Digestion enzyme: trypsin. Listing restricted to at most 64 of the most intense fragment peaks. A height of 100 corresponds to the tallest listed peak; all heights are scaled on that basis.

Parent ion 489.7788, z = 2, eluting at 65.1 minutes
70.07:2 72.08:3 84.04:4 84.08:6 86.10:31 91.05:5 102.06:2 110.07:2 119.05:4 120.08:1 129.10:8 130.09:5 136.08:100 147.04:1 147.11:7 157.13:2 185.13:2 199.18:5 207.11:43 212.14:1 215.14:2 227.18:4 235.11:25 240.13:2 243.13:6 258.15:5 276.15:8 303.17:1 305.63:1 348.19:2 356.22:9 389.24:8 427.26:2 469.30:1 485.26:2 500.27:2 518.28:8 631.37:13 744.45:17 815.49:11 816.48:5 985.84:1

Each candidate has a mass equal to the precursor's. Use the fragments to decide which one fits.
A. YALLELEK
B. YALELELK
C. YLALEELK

(A)
Series b and y, matched ions: 9 for A, 7 for B and 6 for C.

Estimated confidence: 99%
What each peak is: y1 (147.11); y2 (276.15); y3 (389.24); y4 (518.28); y5 (631.37); y6 (744.45); y7 (815.49); b2 (235.11); b3 (348.19); y1-H2O (129.10); y1-NH3 (130.09); y2-H2O (258.15); y4-H2O (500.27); a2 (207.11); int AL-CO (157.13); int AL (185.13); int LL-CO (199.18); int LE-CO (215.14); int LL (227.18); int LE (243.13); int LLE (356.22); int ALLE (427.26); int LLEL (469.30); int LELE (485.26); immonium E-H2O (84.04); immonium K-NH3 (84.08); immonium L/I (86.10); immonium E (102.06); immonium Y (136.08)